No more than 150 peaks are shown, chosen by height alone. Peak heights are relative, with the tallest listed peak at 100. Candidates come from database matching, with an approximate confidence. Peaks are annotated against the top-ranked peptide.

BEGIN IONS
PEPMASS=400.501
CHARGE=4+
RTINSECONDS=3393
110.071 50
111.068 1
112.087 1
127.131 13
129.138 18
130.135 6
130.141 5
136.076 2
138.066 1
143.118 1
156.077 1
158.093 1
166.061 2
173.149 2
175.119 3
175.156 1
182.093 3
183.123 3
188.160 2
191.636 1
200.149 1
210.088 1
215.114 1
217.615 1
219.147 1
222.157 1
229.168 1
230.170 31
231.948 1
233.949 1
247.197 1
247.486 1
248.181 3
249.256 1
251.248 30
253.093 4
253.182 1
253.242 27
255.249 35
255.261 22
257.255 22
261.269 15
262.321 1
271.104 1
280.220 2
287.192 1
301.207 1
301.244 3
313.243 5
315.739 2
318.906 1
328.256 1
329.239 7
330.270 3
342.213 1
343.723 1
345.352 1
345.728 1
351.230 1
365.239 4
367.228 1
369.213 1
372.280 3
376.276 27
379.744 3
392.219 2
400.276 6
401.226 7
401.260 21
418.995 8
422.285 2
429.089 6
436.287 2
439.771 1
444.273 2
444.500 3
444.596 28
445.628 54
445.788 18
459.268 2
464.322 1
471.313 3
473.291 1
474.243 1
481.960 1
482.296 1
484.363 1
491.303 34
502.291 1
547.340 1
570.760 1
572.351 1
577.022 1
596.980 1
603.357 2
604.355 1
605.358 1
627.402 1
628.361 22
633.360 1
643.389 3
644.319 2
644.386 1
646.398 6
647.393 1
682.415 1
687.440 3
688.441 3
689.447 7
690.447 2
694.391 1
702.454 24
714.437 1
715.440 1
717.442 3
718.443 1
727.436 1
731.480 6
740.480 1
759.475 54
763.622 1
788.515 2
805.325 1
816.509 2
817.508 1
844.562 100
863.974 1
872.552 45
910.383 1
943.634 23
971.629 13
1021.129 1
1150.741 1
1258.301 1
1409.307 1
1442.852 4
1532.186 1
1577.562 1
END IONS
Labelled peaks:
- 110.071: imm(H)
- 127.131: reporter ion
- 129.138: reporter ion
- 130.135: reporter ion
- 130.141: reporter ion
- 230.170: tag ion
- 376.276: y1+
- 473.291: y2-H2O+
- 491.303: y2+
- 603.357: b7-H2O++
- 628.361: y3+
- 702.454: b2+
- 727.436: y4+
- 731.480: a3+
- 759.475: b3+
- 844.562: a4+
- 872.552: b4+
- 943.634: a5+
- 971.629: b5+
Best hit: [TMT6plex]-K[TMT6plex]DGLVHDK[TMT6plex]
Estimated probability: 0.99

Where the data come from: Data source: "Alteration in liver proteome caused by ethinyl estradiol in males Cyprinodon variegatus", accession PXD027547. The specimen is from Cyprinodon variegatus. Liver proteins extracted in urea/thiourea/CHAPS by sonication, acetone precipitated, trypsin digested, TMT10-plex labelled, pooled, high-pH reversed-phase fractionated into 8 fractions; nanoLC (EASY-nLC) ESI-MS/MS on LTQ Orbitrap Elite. Digestion enzyme: trypsin. Source instrument: LTQ Orbitrap Elite.